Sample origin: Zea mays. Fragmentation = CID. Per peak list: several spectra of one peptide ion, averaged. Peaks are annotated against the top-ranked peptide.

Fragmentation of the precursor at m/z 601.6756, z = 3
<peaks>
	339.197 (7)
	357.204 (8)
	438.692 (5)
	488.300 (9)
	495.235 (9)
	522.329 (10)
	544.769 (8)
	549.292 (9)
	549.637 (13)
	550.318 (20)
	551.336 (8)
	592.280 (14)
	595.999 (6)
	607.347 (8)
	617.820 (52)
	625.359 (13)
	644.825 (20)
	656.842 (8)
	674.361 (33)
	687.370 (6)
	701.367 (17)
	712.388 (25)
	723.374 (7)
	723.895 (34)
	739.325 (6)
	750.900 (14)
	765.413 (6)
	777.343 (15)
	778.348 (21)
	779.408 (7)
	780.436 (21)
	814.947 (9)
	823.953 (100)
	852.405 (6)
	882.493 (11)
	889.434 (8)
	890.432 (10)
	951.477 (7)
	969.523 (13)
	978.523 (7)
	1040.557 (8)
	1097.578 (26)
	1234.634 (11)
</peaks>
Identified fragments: 339.197 b4-H2O | 357.204 b4 | 488.300 y4 | 549.292 y11++ | 549.637 y16+++ | 607.347 y5-H2O | 617.820 y12++ | 625.359 y5 | 674.361 y13++ | 712.388 y6 | 723.895 y14++ | 779.408 b16++ | 780.436 y15++ | 814.947 y16-H2O++ | 823.953 y16++ | 882.493 y8 | 969.523 y9 | 978.523 b11 | 1040.557 y10 | 1097.578 y11 | 1234.634 y12
Likeliest peptide: GVSLVLHGASGLSHELVK
Certainty: 0.99
Modified residues: none | Chemical formula: C80H135N23O24 | Cleavages seen: 14 of 17 | Order not fixed by the main ion series: G1-V2, E15-L16, V17-K18